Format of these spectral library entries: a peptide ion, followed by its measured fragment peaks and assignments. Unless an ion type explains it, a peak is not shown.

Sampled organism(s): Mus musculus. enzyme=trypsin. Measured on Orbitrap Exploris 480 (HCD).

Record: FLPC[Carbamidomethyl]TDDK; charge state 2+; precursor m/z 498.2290
m_z:120.081 | RelativeIntensity:814 | ann:F immonium
m_z:129.102 | RelativeIntensity:285 | ann:y1-H2O
m_z:130.087 | RelativeIntensity:105 | ann:y1-NH3
m_z:147.114 | RelativeIntensity:192 | ann:y1
m_z:211.145 | RelativeIntensity:51 | ann:int LP
m_z:233.165 | RelativeIntensity:860 | ann:a2
m_z:258.090 | RelativeIntensity:42 | ann:int PC[Carbamidomethyl]
m_z:261.159 | RelativeIntensity:245 | ann:b2
m_z:262.139 | RelativeIntensity:144 | ann:y2
m_z:368.153 | RelativeIntensity:471 | ann:y6++
m_z:474.169 | RelativeIntensity:180 | ann:int PC[Carbamidomethyl]TD
m_z:478.218 | RelativeIntensity:126 | ann:y4
m_z:589.196 | RelativeIntensity:107 | ann:int PC[Carbamidomethyl]TDD
m_z:638.247 | RelativeIntensity:139 | ann:y5
m_z:717.280 | RelativeIntensity:43 | ann:y6-H2O
m_z:735.295 | RelativeIntensity:1000 | ann:y6
Probability: 0.95

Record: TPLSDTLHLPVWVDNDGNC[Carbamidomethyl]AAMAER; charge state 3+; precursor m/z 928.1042
m_z:110.071 | RelativeIntensity:335 | ann:H immonium
m_z:159.092 | RelativeIntensity:902 | ann:W immonium
m_z:169.134 | RelativeIntensity:190 | ann:int PV-CO
m_z:171.113 | RelativeIntensity:300 | ann:a2
m_z:175.119 | RelativeIntensity:393 | ann:y1
m_z:197.129 | RelativeIntensity:262 | ann:int PV
m_z:199.107 | RelativeIntensity:297 | ann:b2
m_z:375.197 | RelativeIntensity:311 | ann:y3
m_z:433.226 | RelativeIntensity:259 | ann:b8++
m_z:489.769 | RelativeIntensity:252 | ann:b9++
m_z:506.237 | RelativeIntensity:401 | ann:y4
m_z:538.299 | RelativeIntensity:188 | ann:b10++
m_z:577.278 | RelativeIntensity:391 | ann:y5
m_z:587.829 | RelativeIntensity:572 | ann:b11++
m_z:648.312 | RelativeIntensity:385 | ann:y6
m_z:680.869 | RelativeIntensity:382 | ann:b12++
m_z:808.336 | RelativeIntensity:397 | ann:y7
m_z:845.374 | RelativeIntensity:333 | ann:y15-H2O++
m_z:865.444 | RelativeIntensity:259 | ann:b8
m_z:922.423 | RelativeIntensity:379 | ann:precursor-NH3+++
m_z:960.514 | RelativeIntensity:193 | ann:b9-H2O
m_z:978.525 | RelativeIntensity:909 | ann:b9
m_z:1094.430 | RelativeIntensity:361 | ann:y10
m_z:1174.651 | RelativeIntensity:609 | ann:b11
m_z:1208.478 | RelativeIntensity:404 | ann:y11
m_z:1323.500 | RelativeIntensity:1000 | ann:y12
m_z:1360.732 | RelativeIntensity:293 | ann:b12
m_z:1422.584 | RelativeIntensity:462 | ann:y13
Probability: 0.99